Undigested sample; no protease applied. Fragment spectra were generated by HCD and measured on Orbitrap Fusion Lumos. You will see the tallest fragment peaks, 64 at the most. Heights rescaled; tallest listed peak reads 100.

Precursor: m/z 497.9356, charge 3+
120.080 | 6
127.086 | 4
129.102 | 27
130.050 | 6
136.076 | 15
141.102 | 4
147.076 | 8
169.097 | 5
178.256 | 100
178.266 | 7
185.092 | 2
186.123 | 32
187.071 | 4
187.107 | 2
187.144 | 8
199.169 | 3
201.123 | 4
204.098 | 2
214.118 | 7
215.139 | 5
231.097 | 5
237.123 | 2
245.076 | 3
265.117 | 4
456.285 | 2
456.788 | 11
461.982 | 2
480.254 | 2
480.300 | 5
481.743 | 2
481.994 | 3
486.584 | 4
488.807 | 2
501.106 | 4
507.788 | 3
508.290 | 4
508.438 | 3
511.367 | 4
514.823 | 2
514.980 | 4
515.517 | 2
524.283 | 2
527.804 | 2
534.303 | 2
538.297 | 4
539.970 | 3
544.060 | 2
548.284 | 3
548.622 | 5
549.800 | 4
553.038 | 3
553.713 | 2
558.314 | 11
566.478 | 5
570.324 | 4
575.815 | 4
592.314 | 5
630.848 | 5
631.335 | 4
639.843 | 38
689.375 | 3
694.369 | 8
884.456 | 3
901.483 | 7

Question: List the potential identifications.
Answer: NVYTIAKRNVEGQ, probability 0.99

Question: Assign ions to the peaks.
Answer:
130.05 y1-NH3
136.08 imm Y
147.08 y1
186.12 a2
187.07 y2-NH3
204.10 y2
214.12 b2
507.79 y9^2+
508.29 y9^2+ 13C
549.80 y10-NH3^2+
558.31 y10^2+
631.34 y11-NH3^2+
639.84 y11^2+
689.38 y12^2+
884.46 y8-NH3
901.48 y8

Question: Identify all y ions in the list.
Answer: y1, y2, y8, y9, y10, y11 and y12.

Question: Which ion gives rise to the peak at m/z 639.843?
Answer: The ion observed at m/z 639.843 is y11^2+. It represents the last 11 residues (YTIAKRNVEGQ), charge 2+.

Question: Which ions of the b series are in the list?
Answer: b2.